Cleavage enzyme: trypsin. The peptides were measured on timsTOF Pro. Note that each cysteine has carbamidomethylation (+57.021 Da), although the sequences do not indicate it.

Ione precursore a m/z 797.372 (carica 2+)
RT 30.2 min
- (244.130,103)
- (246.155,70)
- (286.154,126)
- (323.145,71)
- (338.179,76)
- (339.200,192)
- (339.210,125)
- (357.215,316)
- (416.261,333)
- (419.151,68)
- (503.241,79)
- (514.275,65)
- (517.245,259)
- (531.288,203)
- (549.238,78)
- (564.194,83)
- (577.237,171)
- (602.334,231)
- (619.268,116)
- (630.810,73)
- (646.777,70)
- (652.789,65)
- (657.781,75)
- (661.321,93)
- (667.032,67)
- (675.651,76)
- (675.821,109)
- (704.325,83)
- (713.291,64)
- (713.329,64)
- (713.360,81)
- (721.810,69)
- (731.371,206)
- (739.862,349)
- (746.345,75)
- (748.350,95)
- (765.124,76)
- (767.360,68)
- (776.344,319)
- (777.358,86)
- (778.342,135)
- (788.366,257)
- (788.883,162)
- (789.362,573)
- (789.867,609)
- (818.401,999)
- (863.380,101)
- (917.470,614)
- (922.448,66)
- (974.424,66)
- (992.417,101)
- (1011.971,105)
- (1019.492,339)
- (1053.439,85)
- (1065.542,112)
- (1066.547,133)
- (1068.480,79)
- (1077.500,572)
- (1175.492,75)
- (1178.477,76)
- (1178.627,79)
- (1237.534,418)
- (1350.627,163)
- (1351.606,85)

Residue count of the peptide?
The peptide is 13 residues long.

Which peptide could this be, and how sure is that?
  DKLCCVSEADIQR, 99%

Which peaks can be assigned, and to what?
b2+ at 244.130, y2-NH3+ at 286.154, b3-H2O+ at 339.200, b3+ at 357.215, y3+ at 416.261, b4+ at 517.245, y4+ at 531.288, y5+ at 602.334, y10++ at 619.268, y11++ at 675.821, y6-H2O+ at 713.360, y6+ at 731.371, y12++ at 739.862, a6+ at 748.350, b6+ at 776.344, p-H2O++ at 788.366, y7+ at 818.401, b7+ at 863.380, y8+ at 917.470, b8+ at 992.417, y9+ at 1077.500, b10+ at 1178.477, y10+ at 1237.534, y11+ at 1350.627

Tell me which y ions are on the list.
y3, y4, y5, y6, y7, y8, y9, y10, y11 and y12.

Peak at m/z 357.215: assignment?
The ion b3+ accounts for m/z 357.215: the first 3 residues (DKL), charge 1+.